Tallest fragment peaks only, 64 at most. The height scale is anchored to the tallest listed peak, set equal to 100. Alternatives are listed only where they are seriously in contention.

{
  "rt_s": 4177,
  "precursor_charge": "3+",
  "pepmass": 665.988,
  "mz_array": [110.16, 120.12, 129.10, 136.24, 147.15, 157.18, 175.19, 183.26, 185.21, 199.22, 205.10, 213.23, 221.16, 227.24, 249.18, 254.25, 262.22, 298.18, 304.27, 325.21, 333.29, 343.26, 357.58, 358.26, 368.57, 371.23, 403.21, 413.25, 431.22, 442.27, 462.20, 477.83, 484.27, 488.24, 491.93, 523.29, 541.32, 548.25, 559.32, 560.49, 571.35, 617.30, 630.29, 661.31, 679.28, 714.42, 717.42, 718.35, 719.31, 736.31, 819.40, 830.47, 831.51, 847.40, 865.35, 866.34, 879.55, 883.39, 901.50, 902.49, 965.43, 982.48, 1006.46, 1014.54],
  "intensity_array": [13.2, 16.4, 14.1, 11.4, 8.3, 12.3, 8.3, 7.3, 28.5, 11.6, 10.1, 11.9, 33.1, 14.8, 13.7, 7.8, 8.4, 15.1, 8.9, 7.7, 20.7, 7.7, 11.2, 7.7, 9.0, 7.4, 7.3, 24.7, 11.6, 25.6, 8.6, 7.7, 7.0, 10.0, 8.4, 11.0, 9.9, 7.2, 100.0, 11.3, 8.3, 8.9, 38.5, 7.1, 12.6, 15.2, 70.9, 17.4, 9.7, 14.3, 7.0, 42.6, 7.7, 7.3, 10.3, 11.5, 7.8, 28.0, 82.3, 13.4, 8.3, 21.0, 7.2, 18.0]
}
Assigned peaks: 147.15 = y1 +K; 262.22 = y2 +D; 333.29 = y3 +A; 462.20 = y4 +E; 559.32 = y5 +P; 630.29 = y6 +A; 717.42 = y7 +S; 830.47 = y8 +L; 901.50 = y9 +A; 1014.54 = y10 +I; 249.18 = b2 +TF; 523.29 = b4 +NC[+57.0215]; 679.28 = b6 +GV; 736.31 = b7 +G; 883.39 = b8 +M[+15.9949]; 982.48 = b9 +V; 491.93 = b9^2; 129.10 = y1-H2O; 541.32 = y5-H2O; 661.31 = b6-H2O; 865.35 = b8-H2O; 866.34 = b8-NH3; 965.43 = b9-NH3; 221.16 = a2; 442.27 = y9-H2O^2 or b8^2; 120.12 = immonium F; 560.49 = y5 iso1; 831.51 = y8 iso1; 902.49 = y9 iso1
Rank 1: TFNC[+57.0215]GVGM[+15.9949]VIALSAPEADK [very strong]
Mods: carbamidomethylation on C4 and oxidation on M8
Elemental formula: C85H138N22O29S2
Theoretical neutral mass: 1994.9441 Da
Explained intensity: 64%
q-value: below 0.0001
Neutral mass: 1994.942 Da

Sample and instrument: The study asks whether mass spectrometry can characterise the proteome of the giant Salmonella phage SPN3US during liquid infection of Salmonella Typhimurium. Cultures were infected with phage or mock-infected with buffer and sampled at several time points after infection. Whole-cell proteins were separated by SDS-PAGE and each lane was cut into slices for LC-MS/MS. Recorded for this sample: organism: Salmonella enterica serovar Typhimurium; material: cells; medium: M9CA medium with glucose. Protease: trypsin. Spectra from Orbitrap Fusion Lumos. Low-resolution MS/MS; allow 0.5 m/z on fragment masses.